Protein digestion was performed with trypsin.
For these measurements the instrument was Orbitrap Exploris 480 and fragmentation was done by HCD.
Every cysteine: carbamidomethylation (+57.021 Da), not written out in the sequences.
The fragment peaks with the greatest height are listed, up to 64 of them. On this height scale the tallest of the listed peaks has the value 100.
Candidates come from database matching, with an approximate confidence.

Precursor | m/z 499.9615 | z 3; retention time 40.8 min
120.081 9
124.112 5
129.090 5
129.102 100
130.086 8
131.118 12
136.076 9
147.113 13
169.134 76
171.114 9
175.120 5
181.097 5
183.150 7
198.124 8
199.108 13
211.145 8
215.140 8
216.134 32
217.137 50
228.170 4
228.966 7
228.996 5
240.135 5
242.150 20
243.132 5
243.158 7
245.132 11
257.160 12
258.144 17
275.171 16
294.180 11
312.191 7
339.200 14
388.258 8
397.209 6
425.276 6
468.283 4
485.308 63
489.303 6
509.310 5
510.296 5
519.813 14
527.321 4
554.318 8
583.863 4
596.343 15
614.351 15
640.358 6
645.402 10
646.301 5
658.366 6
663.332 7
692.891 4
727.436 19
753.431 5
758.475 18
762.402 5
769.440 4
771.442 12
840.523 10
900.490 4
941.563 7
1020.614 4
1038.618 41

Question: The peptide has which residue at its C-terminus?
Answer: K = lysine.

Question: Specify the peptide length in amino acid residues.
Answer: Residue count: 13.

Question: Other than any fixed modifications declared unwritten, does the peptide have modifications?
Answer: No, none to report.

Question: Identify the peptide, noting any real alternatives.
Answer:
1. LMSKPTLLEPLQK [confident]

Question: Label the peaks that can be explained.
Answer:
y1-H2O: 129.10
y1-NH3: 130.09
y1: 147.11
int PT-CO: 171.11
int PT-H2O: 181.10
int PL-CO: 183.15
int SK-H2O: 198.12
int PT: 199.11
int PL: 211.15
int TL: 215.14
int SK: 216.13
a2: 217.14
int LQ: 242.15
int LE: 243.13
y4^2: 243.16
b2: 245.13
y2-H2O: 257.16
y2-NH3: 258.14
y2: 275.17
int PTL-H2O: 294.18
int PTL: 312.19
int PLQ: 339.20
y3: 388.26
int PTLL: 425.28
y4-NH3: 468.28
y4: 485.31
y9^2: 519.81
int PTLLE: 554.32
y10^2: 583.86
y5-H2O: 596.34
y5: 614.35
b6: 658.37
y12^2: 692.89
y6: 727.44
b7-H2O: 753.43
b7: 771.44
y7: 840.52
y8: 941.56
y9-H2O: 1020.61
y9: 1038.62